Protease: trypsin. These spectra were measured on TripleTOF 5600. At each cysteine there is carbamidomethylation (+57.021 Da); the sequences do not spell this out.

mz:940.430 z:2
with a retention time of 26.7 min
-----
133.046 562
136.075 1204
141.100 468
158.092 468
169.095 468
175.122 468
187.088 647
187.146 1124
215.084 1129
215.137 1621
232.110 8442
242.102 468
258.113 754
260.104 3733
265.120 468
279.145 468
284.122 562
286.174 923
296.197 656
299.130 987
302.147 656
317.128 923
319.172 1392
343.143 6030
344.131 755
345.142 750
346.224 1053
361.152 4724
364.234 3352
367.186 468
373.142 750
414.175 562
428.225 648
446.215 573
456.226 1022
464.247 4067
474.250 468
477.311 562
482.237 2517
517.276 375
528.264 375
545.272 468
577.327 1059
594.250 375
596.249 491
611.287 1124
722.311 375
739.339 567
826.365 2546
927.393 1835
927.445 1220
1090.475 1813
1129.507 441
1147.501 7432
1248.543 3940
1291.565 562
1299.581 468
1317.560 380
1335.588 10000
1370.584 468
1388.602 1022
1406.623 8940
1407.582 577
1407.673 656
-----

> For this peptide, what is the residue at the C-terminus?
Arginine (R).

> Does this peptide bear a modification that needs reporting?
No modification to report.

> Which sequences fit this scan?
{"CVTLASTGYTSQEYSGR": "99%"}

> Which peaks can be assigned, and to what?
175.122 y1 | 319.172 y3 | 482.237 y4 | 611.287 y5 | 739.339 y6 | 826.365 y7 | 1090.475 y9 | 1147.501 y10 | 1248.543 y11 | 1335.588 y12 | 1406.623 y13 | 260.104 b2 | 361.152 b3 | 545.272 b5 | 158.092 y1-NH3 | 302.147 y3-NH3 | 594.250 y5-NH3 | 722.311 y6-NH3 | 1129.507 y10-H2O | 1317.560 y12-H2O | 1388.602 y13-H2O | 343.143 b3-H2O | 456.226 b4-H2O | 232.110 a2 | 517.276 a5 | 187.146 int(TL-CO) | 215.137 int(TL) | 265.120 int(YT) | 286.174 int(TLA) | 345.142 int(SQE) | 136.075 Imm-Y

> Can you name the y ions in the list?
y1, y3, y4, y5, y6, y7, y9, y10, y11, y12 and y13.

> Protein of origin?
Polymeric immunoglobulin receptor (PIGR, P01832), residues 70 to 86.

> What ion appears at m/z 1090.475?
At m/z 1090.475: y9, corresponding to the last 9 residues (YTSQEYSGR), charge 1+.

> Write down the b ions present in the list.
b2, b3 and b5.